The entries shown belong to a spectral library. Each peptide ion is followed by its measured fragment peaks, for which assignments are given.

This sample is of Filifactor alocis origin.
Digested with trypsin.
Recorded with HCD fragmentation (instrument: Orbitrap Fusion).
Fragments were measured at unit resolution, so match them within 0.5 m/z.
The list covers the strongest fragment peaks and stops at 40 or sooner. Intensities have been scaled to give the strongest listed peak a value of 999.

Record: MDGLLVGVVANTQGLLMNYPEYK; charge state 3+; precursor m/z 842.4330
227.13/145
286.16/152 b3-H2O
287.10/134
310.18/307 y2
389.16/108 a4
390.16/122
399.14/170 b4-H2O
498.31/186
530.33/162 b5
536.28/999 y4
537.29/300 y4 isotope
585.60/196 b12 2+ or y9 2+
586.43/121
629.33/207 b6
669.62/243
670.43/122
678.48/607 y11 2+ or b14 2+
679.41/117
699.30/250 y5
785.38/295 b8
786.42/145 b8 isotope
813.30/499 y6
814.32/237 y6 isotope
884.45/233 b9
885.44/136 b9 isotope
944.33/899 y7
945.30/470 y7 isotope
946.33/116
955.38/193 b10
1057.40/683 y8
1058.40/371 y8 isotope
1059.37/124
1069.44/138 b11
1170.44/186 y9 or b12
1171.36/119
1227.47/483 y10
1228.43/361 y10 isotope
1338.50/110 y11-NH3 or b14-NH3
1355.55/270 y11 or b14
1356.61/179
Match confidence: 99%